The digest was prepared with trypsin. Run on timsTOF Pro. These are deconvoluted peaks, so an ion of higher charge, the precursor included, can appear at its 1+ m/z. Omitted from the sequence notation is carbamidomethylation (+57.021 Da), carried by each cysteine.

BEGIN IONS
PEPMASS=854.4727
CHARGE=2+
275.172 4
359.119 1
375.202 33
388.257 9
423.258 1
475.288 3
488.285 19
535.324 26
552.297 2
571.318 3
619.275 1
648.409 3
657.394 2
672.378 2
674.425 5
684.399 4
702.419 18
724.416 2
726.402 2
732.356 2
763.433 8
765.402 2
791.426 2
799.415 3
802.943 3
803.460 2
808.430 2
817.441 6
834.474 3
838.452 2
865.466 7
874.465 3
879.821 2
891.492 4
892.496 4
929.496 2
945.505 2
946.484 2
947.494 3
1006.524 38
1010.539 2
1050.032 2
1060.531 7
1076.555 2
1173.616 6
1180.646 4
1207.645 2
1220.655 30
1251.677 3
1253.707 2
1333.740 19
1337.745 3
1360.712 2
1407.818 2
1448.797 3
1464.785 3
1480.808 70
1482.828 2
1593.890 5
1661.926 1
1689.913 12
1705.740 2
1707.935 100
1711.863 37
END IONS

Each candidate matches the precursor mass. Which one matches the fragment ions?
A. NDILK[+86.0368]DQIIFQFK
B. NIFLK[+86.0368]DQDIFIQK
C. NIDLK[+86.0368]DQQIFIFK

B. The number of matched b and y ions is 1 for A, 18 for B and 2 for C.

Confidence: high
Fragment annotation:
m/z 275.172: y2
m/z 388.257: y3
m/z 535.324: y4
m/z 648.409: y5
m/z 763.433: y6
m/z 891.492: y7
m/z 1006.524: y8
m/z 1220.655: y9
m/z 1333.740: y10
m/z 1480.808: y11
m/z 1593.890: y12
m/z 375.202: b3
m/z 488.285: b4
m/z 702.419: b5
m/z 817.441: b6
m/z 945.505: b7
m/z 1060.531: b8
m/z 1173.616: b9
m/z 874.465: y7-NH3
m/z 674.425: a5
m/z 1707.935: p
m/z 359.119: int. DQD